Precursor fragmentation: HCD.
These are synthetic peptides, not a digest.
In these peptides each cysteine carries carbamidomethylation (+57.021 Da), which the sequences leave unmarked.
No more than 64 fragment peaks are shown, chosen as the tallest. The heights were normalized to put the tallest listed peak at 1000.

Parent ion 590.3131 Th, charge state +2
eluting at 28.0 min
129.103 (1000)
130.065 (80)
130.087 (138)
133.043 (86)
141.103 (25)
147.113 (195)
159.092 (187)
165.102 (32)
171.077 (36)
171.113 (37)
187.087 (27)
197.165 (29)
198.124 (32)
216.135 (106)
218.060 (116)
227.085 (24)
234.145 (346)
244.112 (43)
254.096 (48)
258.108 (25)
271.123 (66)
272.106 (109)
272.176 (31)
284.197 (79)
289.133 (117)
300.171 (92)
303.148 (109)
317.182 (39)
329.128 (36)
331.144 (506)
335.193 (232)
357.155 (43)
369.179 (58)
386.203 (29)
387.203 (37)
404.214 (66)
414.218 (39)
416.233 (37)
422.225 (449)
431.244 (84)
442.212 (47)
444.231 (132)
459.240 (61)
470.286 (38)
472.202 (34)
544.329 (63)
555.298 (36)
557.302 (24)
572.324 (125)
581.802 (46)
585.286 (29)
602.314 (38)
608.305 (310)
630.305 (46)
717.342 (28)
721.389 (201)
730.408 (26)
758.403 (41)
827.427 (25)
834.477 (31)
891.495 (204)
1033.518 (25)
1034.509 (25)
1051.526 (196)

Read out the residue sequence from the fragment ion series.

Given a precursor m/z of 590.3131 and a charge of 2+, the neutral mass equals 1178.612 Da.

In the y series, reading runs from the C-terminus and begins at water plus a proton (19.018):
y1 147.113: +128.095 = K
y2 234.145: +87.032 = S
y3 335.193: +101.048 = T
y4 422.225: +87.032 = S
y5 608.305: +186.080 = W
y6 721.389: +113.084 = L/I
y7 834.477: +113.088 = L/I
y8 891.495: +57.018 = G
y9 1051.526: +160.031 = C(+57.02)
Mass difference, last y ion to MH+: 128.09 = K

The b ladder begins at 1.007 (a proton) and is read from the N-terminus:
b2 289.133: +288.126 = a gap consistent with C(+57.02) + K
b4 459.240: +170.107 = a gap consistent with A + V, or G + L/I
b5 572.324: +113.084 = L/I
b6 758.403: +186.079 = W
b? 1033.518: +275.115 = a gap consistent with F + Q, or K + M(+15.99)
Mass difference, last b ion to MH+ minus H2O: 128.09 = K

Sequence matched: KCGILWSTSK (theoretical mass 1178.612 Da). The masses do not tell L from I, so that choice is not read from the ladders.

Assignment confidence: near certain, 99%
Peaks accounted for: 129.103 (y1-18) | 130.087 (y1-17) | 133.043 (C(cam) immonium) | 147.113 (y1) | 159.092 (W immonium) | 171.113 (GI internal) | 216.135 (y2-18) | 218.060 (CG internal) | 234.145 (y2) | 271.123 (b2-18) | 272.106 (b2-17) | 272.176 (LW-28 internal) | 284.197 (GIL internal) | 289.133 (b2) | 300.171 (LW internal) | 317.182 (y3-18) | 329.128 (b3-17) | 331.144 (CGI internal) | 335.193 (y3) | 387.203 (LWS internal) | 404.214 (y4-18) | 414.218 (b7-18^2) | 422.225 (y4) | 431.244 (a4) | 442.212 (b4-17) | 444.231 (CGIL internal) | 459.240 (b4) | 544.329 (a5) | 555.298 (b5-17) | 572.324 (b5) | 581.802 (precursor-17^2) | 608.305 (y5) | 721.389 (y6) | 730.408 (a6) | 758.403 (b6) | 827.427 (b7-18) | 834.477 (y7) | 891.495 (y8) | 1033.518 (b9) | 1034.509 (y9-17) | 1051.526 (y9)